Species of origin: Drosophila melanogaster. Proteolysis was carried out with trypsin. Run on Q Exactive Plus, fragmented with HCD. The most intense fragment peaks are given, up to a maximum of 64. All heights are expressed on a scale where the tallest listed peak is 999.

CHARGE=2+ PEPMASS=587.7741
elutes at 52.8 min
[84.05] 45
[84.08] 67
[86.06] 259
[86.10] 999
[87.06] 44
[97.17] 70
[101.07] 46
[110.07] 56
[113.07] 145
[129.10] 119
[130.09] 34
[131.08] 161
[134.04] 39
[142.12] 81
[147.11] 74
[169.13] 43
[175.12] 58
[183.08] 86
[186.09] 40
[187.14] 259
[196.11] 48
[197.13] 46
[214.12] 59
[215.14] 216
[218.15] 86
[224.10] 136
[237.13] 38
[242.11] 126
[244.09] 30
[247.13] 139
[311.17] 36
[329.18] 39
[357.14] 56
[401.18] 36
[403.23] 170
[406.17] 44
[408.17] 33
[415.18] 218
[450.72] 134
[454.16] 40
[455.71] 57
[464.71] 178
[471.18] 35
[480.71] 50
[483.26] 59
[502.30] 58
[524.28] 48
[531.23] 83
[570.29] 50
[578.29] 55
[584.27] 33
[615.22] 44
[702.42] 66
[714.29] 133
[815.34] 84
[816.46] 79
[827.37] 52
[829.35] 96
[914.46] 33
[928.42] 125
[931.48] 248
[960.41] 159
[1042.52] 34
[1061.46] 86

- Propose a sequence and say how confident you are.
  ITNM[+15.9949]ESHVID
ID confidence: high
Runners-up: n/a

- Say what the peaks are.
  [(84.05, "imm(E-18)"), (86.10, "imm(L/I)"), (87.06, "imm(N)"), (110.07, "imm(H)"), (134.04, "y1"), (187.14, "a2"), (197.13, "b2-18"), (215.14, "b2"), (237.13, "internal HV"), (247.13, "y2"), (311.17, "b3-18"), (329.18, "b3"), (406.17, "b7-18^2"), (415.18, "b7^2"), (455.71, "b8-18^2"), (464.71, "b8^2"), (480.71, "y8^2"), (483.26, "y4"), (531.23, "y9^2"), (570.29, "y5"), (829.35, "b7"), (928.42, "b8"), (960.41, "y8"), (1061.46, "y9")]

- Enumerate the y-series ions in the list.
  y1, y2, y4, y5, y8 and y9.

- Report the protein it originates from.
  MOG interacting and ectopic P-granules protein 1 (CG42245-RA, Q3KN57), residues 1143 to 1152; the same sequence is also encoded elsewhere (other genes: 1).